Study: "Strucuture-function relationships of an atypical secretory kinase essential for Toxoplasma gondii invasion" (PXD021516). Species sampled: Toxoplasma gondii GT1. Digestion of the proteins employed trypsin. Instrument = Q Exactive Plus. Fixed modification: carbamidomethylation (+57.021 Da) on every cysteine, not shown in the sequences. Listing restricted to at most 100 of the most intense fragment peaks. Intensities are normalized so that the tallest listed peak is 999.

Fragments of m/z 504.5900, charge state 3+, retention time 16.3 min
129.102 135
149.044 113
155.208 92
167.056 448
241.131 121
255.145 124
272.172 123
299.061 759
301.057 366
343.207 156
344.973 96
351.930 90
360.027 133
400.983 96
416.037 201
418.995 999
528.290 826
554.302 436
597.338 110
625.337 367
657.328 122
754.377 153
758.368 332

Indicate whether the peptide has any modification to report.
Modifications to report: none.

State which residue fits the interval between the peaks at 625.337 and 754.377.
The residue matching the gap of 129.040 is glutamate (E), residue mass 129.043.

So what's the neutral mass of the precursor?
Evaluating 3 × (m/z − 1.00728) gives 1510.748 Da.

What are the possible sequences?
TRPQAAETEGQAPR
Reliability: very strong, 99%

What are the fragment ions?
241.13: b2-NH3; 255.15: y2-NH3; 272.17: y2; 343.21: y3; 528.29: y5; 554.30: b5; 625.34: b6; 657.33: y6; 754.38: b7; 758.37: y7

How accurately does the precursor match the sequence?
The expected m/z is 504.5902, making the error -0.4 ppm.

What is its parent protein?
Exportin-T (TGGT1_214830, S7VZE0), residues 865 to 878.